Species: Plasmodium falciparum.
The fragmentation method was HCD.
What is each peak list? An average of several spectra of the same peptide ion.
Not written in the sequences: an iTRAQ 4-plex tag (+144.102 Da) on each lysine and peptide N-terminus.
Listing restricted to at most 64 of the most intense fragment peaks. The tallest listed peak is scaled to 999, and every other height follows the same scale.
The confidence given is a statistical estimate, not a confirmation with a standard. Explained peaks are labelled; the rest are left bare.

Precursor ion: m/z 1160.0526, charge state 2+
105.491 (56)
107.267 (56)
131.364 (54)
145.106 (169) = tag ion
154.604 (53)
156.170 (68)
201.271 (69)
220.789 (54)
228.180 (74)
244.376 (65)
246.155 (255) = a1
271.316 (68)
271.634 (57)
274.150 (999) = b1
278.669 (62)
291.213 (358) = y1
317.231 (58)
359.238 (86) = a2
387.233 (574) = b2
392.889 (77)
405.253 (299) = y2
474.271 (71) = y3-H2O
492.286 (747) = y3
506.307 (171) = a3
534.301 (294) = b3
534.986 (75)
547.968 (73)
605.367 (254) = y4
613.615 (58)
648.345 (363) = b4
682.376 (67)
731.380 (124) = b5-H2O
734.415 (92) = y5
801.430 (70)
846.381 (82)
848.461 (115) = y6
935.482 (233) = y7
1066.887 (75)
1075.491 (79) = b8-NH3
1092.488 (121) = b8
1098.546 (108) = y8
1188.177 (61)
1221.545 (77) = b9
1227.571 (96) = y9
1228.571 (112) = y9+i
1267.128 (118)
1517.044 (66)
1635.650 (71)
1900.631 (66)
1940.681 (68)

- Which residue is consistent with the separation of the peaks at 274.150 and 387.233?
  A difference of 113.083 is observed; it matches leucine or isoleucine (L/I), residue mass 113.084.

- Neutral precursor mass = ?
  2318.091 Da, found by subtracting 1.00728 from the m/z and multiplying the difference by 2.

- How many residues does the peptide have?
  17 amino acid residues.

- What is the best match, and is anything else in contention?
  {"EIFNTNNDEYSNEISNK": "secure"}